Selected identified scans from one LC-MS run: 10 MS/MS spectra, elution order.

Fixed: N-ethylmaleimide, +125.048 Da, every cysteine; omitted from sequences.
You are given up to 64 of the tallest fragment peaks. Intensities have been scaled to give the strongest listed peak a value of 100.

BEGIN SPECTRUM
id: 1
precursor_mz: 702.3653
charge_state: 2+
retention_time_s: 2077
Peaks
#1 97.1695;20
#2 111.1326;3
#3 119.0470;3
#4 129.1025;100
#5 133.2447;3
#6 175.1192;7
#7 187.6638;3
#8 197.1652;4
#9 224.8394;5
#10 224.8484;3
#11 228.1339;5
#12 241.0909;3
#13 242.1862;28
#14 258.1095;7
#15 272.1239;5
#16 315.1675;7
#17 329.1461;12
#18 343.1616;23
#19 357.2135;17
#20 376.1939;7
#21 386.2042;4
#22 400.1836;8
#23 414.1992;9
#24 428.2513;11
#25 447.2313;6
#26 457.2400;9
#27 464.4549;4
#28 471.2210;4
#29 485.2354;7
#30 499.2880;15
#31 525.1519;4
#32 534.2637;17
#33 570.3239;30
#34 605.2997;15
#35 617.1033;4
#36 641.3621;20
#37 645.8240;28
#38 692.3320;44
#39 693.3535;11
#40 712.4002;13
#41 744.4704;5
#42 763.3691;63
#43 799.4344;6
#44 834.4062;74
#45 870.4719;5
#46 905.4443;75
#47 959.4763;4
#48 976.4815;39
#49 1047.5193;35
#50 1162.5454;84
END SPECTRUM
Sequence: LKDAAAAASASASNR 99%
Chemical formula: C56H98N20O22
Calculated monoisotopic mass: 1402.7165 Da
Stretches of unproven order: S13-N14
Annotation: y13 at 1162.5454 | y10 at 905.4443 | y9 at 834.4062 | y8 at 763.3691 | y7 at 692.3320 | y11 at 976.4815 | y12 at 1047.5193 | b6 at 570.3239 | b2 at 242.1862 | y14 2+ at 645.8240 | b7 at 641.3621 | y5 at 534.2637 | b3 at 357.2135 | b5 at 499.2880 | y6 at 605.2997 | b8 at 712.4002 | int. DAAA at 329.1461 | b4 at 428.2513 | y1 at 175.1192 | y3 at 376.1939 | int. KDA at 315.1675 | int. DAA at 258.1095 | y4 at 447.2313 | b9 at 799.4344 | b10 at 870.4719 | int. KDAA at 386.2042

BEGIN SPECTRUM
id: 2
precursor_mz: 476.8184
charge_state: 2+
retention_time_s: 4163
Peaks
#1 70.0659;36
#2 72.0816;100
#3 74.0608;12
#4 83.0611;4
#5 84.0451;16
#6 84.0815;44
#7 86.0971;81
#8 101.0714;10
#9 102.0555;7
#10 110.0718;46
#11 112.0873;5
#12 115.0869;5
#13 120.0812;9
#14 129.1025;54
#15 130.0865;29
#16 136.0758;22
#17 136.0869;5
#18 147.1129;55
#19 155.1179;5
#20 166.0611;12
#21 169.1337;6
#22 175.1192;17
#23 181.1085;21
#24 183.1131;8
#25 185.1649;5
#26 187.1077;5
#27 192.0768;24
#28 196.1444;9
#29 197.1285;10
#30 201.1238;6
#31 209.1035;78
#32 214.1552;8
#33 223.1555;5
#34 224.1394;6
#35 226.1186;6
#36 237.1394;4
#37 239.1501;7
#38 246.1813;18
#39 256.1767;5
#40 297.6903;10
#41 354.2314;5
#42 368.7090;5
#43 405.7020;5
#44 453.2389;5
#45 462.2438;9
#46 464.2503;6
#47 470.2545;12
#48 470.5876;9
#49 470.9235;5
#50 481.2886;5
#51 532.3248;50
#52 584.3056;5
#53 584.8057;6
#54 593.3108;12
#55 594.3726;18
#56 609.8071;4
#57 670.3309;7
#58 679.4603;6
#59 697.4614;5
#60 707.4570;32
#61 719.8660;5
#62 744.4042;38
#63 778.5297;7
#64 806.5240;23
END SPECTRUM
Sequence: VRPQLLVK 95%
Chemical formula: C44H81N13O10
Calculated monoisotopic mass: 951.6229 Da
Stretches of unproven order: V1-R2, P3-Q4
Annotation: imm. V at 72.0816 | imm. L/I at 86.0971 | y1 at 147.1129 | y1-H2O at 129.1025 | imm. K-NH3 at 84.0815 | imm. P at 70.0659 | b6 at 707.4570 | y1-NH3 at 130.0865 | b7 at 806.5240 | y2 at 246.1813 | b5 at 594.3726 | imm. Q-NH3 at 84.0451 | b5 2+ at 297.6903 | imm. Q at 101.0714 | b2-NH3 at 239.1501 | a7 at 778.5297 | a6 at 679.4603 | b4 at 481.2886 | y6 at 697.4614 | b2 at 256.1767 | b6 2+ at 354.2314 | imm. R-NH3 at 112.0873

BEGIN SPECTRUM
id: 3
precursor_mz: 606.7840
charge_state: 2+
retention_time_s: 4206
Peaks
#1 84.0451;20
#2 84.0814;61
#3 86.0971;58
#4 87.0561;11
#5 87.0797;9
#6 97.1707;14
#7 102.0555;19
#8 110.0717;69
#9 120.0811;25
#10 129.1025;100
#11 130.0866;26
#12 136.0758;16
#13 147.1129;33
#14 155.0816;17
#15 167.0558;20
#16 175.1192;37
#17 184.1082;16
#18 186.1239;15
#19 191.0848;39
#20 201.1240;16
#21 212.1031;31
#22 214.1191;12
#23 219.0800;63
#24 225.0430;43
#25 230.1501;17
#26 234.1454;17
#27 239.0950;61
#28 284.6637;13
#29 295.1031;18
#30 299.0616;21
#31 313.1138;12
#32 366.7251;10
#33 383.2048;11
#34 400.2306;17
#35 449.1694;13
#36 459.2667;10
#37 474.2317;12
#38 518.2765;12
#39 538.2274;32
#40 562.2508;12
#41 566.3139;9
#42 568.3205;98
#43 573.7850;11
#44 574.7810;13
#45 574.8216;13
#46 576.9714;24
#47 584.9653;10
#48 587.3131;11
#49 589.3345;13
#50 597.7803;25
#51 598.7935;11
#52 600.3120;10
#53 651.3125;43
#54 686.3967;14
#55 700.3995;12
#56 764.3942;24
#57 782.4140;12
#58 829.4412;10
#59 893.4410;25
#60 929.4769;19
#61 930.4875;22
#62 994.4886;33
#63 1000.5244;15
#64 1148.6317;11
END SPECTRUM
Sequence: M(ox)ATEILSEM(ox)R 99%
Chemical formula: C48H85N13O19S2
Calculated monoisotopic mass: 1211.5526 Da
Stretches of unproven order: M1-A2, S7-M9
Annotation: b2 at 219.0800 | imm. L/I at 86.0971 | y5 at 651.3125 | a2 at 191.0848 | y1 at 175.1192 | y8 at 994.4886 | y4 at 538.2274 | prec-H2O 2+ at 597.7803 | y7 at 893.4410 | y6 at 764.3942 | y8-CH4SO at 930.4875 | imm. E-H2O at 84.0451 | imm. E at 102.0555 | b2-CH4SO at 155.0816 | b4 at 449.1694 | prec-CH4SO 2+ at 574.7810 | y4-CH4SO at 474.2317 | b5 at 562.2508 | y6-CH4SO at 700.3995 | y5-CH4SO at 587.3131 | y7-CH4SO at 829.4412

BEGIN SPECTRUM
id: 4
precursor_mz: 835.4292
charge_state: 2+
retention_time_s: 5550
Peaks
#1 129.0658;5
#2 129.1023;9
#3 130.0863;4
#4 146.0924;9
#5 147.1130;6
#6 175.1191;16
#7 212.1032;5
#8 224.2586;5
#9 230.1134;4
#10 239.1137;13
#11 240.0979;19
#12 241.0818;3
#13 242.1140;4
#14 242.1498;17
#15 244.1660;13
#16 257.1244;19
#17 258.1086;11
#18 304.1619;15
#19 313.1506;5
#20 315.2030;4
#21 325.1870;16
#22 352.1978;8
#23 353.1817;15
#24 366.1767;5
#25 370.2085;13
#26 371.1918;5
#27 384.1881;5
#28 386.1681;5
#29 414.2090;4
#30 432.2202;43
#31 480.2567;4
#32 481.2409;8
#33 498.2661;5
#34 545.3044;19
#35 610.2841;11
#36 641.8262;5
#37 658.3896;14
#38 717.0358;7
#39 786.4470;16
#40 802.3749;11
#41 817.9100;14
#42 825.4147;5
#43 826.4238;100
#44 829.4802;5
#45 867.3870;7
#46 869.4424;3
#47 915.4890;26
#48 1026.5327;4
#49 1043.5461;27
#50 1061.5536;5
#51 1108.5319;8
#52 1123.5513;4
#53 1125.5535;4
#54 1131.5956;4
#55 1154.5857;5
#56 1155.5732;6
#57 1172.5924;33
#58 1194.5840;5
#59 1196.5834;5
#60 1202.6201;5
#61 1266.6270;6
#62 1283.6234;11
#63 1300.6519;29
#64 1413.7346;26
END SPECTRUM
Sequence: QQIQEQEQLIQER 99%
Chemical formula: C69H116N22O26
Calculated monoisotopic mass: 1668.8431 Da
Stretches of unproven order: none
Annotation: prec-H2O 2+ at 826.4238 | y3 at 432.2202 | y9 at 1172.5924 | y10 at 1300.6519 | y8 at 1043.5461 | y11 at 1413.7346 | y7 at 915.4890 | y4 at 545.3044 | b2 at 257.1244 | b2-NH3 at 240.0979 | int. QI at 242.1498 | y6 at 786.4470 | y1 at 175.1191 | b3-NH3 at 353.1817 | y2 at 304.1619 | y5 at 658.3896 | b2-H2O at 239.1137 | b3 at 370.2085 | int. QE at 258.1086 | y10-NH3 at 1283.6234 | b5-NH3 at 610.2841 | b4-NH3 at 481.2409 | b3-H2O at 352.1978 | b9-NH3 at 1108.5319 | b7-NH3 at 867.3870 | y9-NH3 at 1155.5732 | b4 at 498.2661 | int. IQE at 371.1918 | y10-H2O 2+ at 641.8262 | int. QEQ at 386.1681 | y9-H2O at 1154.5857 | y3-H2O at 414.2090 | int. QE-CO at 230.1134 | b9 at 1125.5535 | b4-H2O at 480.2567

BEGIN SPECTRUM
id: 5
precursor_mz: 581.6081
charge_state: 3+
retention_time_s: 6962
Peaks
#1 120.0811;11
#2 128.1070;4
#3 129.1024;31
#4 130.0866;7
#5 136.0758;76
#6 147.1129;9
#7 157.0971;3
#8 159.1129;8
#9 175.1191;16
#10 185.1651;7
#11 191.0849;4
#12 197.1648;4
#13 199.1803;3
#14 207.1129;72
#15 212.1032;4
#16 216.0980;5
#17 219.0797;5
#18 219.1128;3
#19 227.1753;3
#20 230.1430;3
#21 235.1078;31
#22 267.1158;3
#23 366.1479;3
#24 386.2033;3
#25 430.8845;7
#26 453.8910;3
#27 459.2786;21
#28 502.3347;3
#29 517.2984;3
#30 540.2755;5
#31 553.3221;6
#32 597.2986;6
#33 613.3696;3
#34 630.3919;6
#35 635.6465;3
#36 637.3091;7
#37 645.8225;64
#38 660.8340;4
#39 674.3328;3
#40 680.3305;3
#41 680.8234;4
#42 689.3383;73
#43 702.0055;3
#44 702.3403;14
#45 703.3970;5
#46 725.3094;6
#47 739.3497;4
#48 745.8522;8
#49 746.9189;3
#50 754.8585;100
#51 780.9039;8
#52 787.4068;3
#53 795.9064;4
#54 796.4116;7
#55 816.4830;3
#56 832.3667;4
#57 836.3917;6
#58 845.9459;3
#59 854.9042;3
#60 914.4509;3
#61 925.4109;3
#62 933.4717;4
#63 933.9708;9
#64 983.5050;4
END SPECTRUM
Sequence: AYMSPNMQFVDAGRR 99%
Chemical formula: C74H115N23O22S2
Calculated monoisotopic mass: 1741.8028 Da
Stretches of unproven order: M7-D11, A12-R14
Annotation: y13 2+ at 754.8585 | imm. Y at 136.0758 | y12 2+ at 689.3383 | a2 at 207.1129 | y11 2+ at 645.8225 | b2 at 235.1078 | y4 at 459.2786 | y1 at 175.1191 | imm. F at 120.0811 | y13-H2O 2+ at 745.8522 | y11-NH3 2+ at 637.3091 | y14 2+ at 836.3917 | y10 2+ at 597.2986 | y9 2+ at 540.2755 | int. MS at 219.0797 | int. MS-CO at 191.0849 | int. PN at 212.1032 | y12-NH3 2+ at 680.8234 | y12-H2O 2+ at 680.3305 | b3 at 366.1479 | y4 2+ at 230.1430

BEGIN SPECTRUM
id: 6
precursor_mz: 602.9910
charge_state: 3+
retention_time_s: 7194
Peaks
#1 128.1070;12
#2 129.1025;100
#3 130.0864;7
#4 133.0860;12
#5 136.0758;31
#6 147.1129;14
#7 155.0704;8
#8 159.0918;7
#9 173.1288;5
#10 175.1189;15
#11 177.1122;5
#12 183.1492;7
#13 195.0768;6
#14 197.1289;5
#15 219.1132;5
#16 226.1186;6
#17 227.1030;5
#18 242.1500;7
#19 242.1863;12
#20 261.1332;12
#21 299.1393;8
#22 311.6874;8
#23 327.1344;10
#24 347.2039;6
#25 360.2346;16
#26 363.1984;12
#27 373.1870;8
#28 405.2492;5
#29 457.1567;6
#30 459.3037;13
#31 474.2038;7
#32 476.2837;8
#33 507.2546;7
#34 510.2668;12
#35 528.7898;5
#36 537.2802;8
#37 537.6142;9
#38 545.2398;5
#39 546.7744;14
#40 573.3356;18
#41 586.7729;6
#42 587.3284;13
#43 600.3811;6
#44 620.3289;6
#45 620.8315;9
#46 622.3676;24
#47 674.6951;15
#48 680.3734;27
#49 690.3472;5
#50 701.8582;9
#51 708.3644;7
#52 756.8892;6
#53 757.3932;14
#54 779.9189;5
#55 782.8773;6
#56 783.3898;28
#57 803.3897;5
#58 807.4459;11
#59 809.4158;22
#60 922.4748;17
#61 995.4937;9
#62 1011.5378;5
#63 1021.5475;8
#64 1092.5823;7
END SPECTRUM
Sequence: LKYYFAVDNAYVGRK 99%
Chemical formula: C86H127N21O22
Calculated monoisotopic mass: 1805.9465 Da
Stretches of unproven order: L1-K2, G13-R14
Annotation: y1-H2O at 129.1025 | imm. Y at 136.0758 | y13 2+ at 783.3898 | y5 at 622.3676 | y8 at 922.4748 | y3 at 360.2346 | y1 at 147.1129 | y4 at 459.3037 | b2 at 242.1863 | y7 at 807.4459 | y12 2+ at 701.8582 | y11 2+ M+1 at 620.8315 | y9 at 1021.5475 | y5 2+ at 311.6874 | int. YYF at 474.2038 | y1-NH3 at 130.0864 | y10 at 1092.5823 | y11 2+ at 620.3289 | y6 2+ at 347.2039 | b3 at 405.2492 | int. YYFA at 545.2398

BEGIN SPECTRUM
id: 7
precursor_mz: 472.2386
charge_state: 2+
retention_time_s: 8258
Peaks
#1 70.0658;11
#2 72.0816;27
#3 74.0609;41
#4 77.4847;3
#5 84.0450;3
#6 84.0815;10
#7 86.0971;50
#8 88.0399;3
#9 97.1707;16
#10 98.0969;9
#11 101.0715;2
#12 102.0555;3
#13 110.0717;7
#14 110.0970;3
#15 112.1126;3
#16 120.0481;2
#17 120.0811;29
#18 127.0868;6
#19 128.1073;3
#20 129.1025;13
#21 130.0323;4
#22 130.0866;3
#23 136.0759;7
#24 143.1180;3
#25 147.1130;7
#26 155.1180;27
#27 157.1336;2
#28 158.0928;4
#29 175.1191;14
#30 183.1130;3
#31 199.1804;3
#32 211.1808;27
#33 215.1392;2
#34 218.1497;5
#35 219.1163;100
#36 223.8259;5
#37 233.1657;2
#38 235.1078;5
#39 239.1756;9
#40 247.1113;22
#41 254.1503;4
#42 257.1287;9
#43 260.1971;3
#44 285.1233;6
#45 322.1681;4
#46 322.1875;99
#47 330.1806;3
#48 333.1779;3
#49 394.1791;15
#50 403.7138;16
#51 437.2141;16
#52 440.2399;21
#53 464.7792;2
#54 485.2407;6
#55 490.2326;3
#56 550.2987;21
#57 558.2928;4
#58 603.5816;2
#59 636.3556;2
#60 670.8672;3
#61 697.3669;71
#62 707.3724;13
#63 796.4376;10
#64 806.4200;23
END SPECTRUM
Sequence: M(ox)VFLDFR 99%
Chemical formula: C44H66N10O11S
Calculated monoisotopic mass: 942.4633 Da
Stretches of unproven order: none
Annotation: a2 at 219.1163 | y2 at 322.1875 | y5 at 697.3669 | imm. L/I at 86.0971 | imm. F at 120.0811 | imm. V at 72.0816 | b2 at 247.1113 | prec-CH4SO 2+ at 440.2399 | y4 at 550.2987 | y3 at 437.2141 | b3 at 394.1791 | y1 at 175.1191 | y6 at 796.4376 | y1-NH3 at 158.0928 | b5-CH4SO at 558.2928 | imm. D at 88.0399 | b3-CH4SO at 330.1806 | b2-CH4SO at 183.1130 | a1 at 120.0481

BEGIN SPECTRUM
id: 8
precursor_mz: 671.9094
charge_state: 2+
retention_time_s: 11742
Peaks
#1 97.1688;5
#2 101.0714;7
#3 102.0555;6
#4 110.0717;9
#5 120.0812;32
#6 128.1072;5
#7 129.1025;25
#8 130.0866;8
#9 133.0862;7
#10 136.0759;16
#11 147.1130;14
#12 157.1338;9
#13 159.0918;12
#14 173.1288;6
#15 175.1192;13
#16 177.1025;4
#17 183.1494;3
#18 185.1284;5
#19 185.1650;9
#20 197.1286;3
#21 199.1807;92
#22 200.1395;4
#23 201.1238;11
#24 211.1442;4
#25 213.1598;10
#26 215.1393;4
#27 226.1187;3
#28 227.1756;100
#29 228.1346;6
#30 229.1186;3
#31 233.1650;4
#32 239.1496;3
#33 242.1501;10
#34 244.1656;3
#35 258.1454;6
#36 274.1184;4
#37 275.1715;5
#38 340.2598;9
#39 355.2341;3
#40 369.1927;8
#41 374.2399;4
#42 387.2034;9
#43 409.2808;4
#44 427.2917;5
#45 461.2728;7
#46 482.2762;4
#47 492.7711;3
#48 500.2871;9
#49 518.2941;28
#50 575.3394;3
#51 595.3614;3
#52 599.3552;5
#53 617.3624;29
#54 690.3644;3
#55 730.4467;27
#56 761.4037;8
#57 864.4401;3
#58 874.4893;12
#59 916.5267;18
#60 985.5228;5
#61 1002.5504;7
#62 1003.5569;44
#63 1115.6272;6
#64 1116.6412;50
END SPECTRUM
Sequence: IIISWIVGSVQK 99%
Chemical formula: C64H107N15O16
Calculated monoisotopic mass: 1341.8020 Da
Stretches of unproven order: none
Annotation: b2 at 227.1756 | a2 at 199.1807 | y10 at 1116.6412 | y9 at 1003.5569 | y6 at 617.3624 | y5 at 518.2941 | y7 at 730.4467 | y1-H2O at 129.1025 | y8 at 916.5267 | y1 at 147.1130 | imm. W at 159.0918 | int. IS at 201.1238 | int. IV at 213.1598 | b3 at 340.2598 | y5-H2O at 500.2871 | int. ISW at 387.2034 | int. IV-CO at 185.1650 | int. ISW-H2O at 369.1927 | y1-NH3 at 130.0866 | imm. Q at 101.0714 | y4 at 461.2728 | int. VQ at 228.1346 | y2-NH3 at 258.1454 | int. IS-CO at 173.1288 | y2 at 275.1715 | b4 at 427.2917 | y6-H2O at 599.3552 | y3 at 374.2399 | int. VQ-CO at 200.1395 | b4-H2O at 409.2808 | int. SW at 274.1184 | b5-H2O at 595.3614

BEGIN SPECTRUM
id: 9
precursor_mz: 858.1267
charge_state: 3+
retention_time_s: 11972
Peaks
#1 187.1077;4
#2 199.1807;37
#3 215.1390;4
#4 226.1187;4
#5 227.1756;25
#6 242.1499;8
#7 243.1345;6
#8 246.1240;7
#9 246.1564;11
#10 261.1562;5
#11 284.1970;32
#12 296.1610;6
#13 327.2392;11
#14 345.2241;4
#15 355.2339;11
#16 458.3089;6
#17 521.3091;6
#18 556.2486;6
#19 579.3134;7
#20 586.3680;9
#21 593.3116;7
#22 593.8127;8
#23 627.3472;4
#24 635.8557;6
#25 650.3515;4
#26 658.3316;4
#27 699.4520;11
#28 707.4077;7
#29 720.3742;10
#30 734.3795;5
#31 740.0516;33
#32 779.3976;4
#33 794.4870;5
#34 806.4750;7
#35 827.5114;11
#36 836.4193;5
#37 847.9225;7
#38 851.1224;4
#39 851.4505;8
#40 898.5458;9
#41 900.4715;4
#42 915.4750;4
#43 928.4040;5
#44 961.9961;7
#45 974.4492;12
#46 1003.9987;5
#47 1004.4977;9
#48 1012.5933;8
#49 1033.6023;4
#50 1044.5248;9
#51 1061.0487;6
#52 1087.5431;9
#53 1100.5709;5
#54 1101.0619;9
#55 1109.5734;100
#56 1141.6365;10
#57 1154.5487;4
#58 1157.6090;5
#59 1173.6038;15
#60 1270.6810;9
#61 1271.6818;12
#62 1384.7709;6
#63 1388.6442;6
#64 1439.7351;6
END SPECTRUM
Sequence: LIGAPPTPYQEDEKNIVSVFINK 90%
Chemical formula: C118H186N28O36
Calculated monoisotopic mass: 2571.3585 Da
Stretches of unproven order: P6-T7, P8-K14, N15-I16, S18-V19, F20-I21, N22-K23
Annotation: y19 2+ at 1109.5734 | a2 at 199.1807 | b3 at 284.1970 | b2 at 227.1756 | y21 2+ at 1173.6038 | a4 at 327.2392 | b4 at 355.2339 | y17-NH3 2+ M+1 at 1004.4977 | y19-NH3 2+ at 1101.0619 | int. IGA at 242.1499 | y16 2+ at 961.9961 | y7 at 806.4750 | y6 at 707.4077 | y18 2+ at 1061.0487 | int. PPT at 296.1610 | y4 at 521.3091 | y17-NH3 2+ at 1003.9987 | y19-H2O 2+ at 1100.5709 | y2 at 261.1562 | int. GAP at 226.1187 | int. VS at 187.1077 | y9 at 1033.6023

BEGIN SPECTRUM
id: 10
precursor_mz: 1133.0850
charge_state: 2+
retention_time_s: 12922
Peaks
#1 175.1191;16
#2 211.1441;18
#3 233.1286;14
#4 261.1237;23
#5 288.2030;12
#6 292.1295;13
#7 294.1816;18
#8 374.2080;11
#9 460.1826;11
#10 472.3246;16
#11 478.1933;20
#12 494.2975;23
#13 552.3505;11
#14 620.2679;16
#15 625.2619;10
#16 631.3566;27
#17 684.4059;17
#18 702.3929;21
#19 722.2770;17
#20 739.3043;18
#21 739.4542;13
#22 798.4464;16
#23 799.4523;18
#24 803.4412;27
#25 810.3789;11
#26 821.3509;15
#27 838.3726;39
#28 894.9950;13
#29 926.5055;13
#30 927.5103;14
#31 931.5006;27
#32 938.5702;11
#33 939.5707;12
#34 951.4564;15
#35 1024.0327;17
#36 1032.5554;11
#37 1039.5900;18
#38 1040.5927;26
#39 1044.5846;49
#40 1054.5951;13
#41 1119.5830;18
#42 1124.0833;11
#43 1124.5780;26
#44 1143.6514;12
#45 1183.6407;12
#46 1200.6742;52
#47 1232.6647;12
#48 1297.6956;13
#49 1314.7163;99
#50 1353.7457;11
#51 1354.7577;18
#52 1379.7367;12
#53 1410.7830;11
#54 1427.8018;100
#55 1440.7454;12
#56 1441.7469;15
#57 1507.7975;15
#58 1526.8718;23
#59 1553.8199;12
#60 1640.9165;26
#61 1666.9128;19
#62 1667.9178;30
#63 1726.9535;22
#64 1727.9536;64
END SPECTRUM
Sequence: FASGDFNVINGVLQTAHSLFK 99%
Chemical formula: C104H157N27O30
Calculated monoisotopic mass: 2264.1590 Da
Stretches of unproven order: F1-A2, S3-D5, S18-L19, F20-K21
Annotation: y13 at 1427.8018 | y12 at 1314.7163 | y11 at 1200.6742 | y9 at 1044.5846 | b8 at 838.3726 | y8 at 931.5006 | y5 at 631.3566 | y7 at 803.4412 | y15 at 1640.9165 | prec-NH3 2+ at 1124.5780 | y14 at 1526.8718 | y4 at 494.2975 | y6 at 702.3929 | b5 at 478.1933 | y2 at 294.1816 | b7 at 739.3043 | b7-NH3 at 722.2770 | y19 2+ at 1024.0327 | b8-NH3 at 821.3509 | b9 at 951.4564 | y12-NH3 at 1297.6956 | y10 at 1143.6514 | y11-NH3 at 1183.6407 | prec-H2O 2+ at 1124.0833 | a8 at 810.3789 | b5-H2O at 460.1826 | y13-NH3 at 1410.7830 | b6 at 625.2619

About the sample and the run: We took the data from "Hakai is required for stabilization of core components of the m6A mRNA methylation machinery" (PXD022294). Species of origin: Drosophila melanogaster. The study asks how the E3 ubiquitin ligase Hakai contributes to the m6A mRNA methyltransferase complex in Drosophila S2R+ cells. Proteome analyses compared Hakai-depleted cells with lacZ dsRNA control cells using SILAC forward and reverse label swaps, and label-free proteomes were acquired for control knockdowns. Recorded for this sample: strain: S2R+; material: cells; genotype: control knockdown (lacZ dsRNA). The peptides come from proteins digested with trypsin. Note that the data were acquired on Q Exactive Plus with HCD fragmentation.